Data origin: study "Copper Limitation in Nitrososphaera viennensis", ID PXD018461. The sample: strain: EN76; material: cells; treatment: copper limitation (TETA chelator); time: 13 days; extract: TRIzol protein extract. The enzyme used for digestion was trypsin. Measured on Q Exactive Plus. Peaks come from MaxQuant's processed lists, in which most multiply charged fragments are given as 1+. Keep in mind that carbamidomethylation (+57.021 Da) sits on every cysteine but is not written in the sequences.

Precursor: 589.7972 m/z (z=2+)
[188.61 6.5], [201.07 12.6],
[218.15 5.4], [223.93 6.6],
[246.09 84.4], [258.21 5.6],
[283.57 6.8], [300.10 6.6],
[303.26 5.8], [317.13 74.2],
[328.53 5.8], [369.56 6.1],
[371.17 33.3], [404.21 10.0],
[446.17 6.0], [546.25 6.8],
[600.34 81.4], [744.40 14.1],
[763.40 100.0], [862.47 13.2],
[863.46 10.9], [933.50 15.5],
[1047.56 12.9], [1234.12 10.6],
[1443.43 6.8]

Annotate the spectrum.
218.15 → y_2
246.09 → b_2
300.10 → b_3-17
317.13 → b_3
404.21 → y_4
600.34 → y_6
763.40 → y_7
862.47 → y_8
933.50 → y_9

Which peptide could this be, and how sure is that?
* MNAVYPVADAK (prob. 99%)

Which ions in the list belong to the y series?
y2, y4, y6, y7, y8 and y9.